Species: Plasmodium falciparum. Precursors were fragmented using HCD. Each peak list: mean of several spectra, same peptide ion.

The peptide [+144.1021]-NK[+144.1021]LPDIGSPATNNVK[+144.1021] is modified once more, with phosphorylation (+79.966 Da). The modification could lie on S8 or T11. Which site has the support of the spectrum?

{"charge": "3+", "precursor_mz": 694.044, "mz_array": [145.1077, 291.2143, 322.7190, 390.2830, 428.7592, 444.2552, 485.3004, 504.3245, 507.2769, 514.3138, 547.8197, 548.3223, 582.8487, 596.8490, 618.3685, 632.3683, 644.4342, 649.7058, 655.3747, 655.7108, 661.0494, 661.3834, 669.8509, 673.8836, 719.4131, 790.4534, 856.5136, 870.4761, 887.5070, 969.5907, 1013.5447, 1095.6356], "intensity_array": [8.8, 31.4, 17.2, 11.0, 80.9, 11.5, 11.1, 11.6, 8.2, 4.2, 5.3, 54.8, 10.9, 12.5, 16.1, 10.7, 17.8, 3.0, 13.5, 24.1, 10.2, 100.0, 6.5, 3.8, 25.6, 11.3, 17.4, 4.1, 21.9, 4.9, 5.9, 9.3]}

Site = S8; peptide = [+144.1021]-NK[+144.1021]LPDIGS[+79.9663]PATNNVK[+144.1021]. The observation of y7++ at 444.2552, y5 at 719.4131 and y7 at 887.5070 is consistent with S8 and inconsistent with T11.

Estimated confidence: very high, 99%
Peak assignments: whole tag = 145.11 | y1 = 291.21 | b3++ = 322.72 | y2 = 390.28 | b5++ = 428.76 | y7++ = 444.26 | b6++ = 485.30 | y3 = 504.32 | y9-H3PO4++ = 507.28 | b8-H3PO4++ = 548.32 | b9-H3PO4++ = 596.85 | y4 = 618.37 | b10-H3PO4++ = 632.37 | b3 = 644.43 | precursor-H3PO4+++ = 661.38 | y12-H3PO4++ = 669.85 | y5 = 719.41 | y6 = 790.45 | b5 = 856.51 | y7-NH3 = 870.48 | y7 = 887.51 | b6 = 969.59 | y9-H3PO4 = 1013.54 | b8-H3PO4 = 1095.64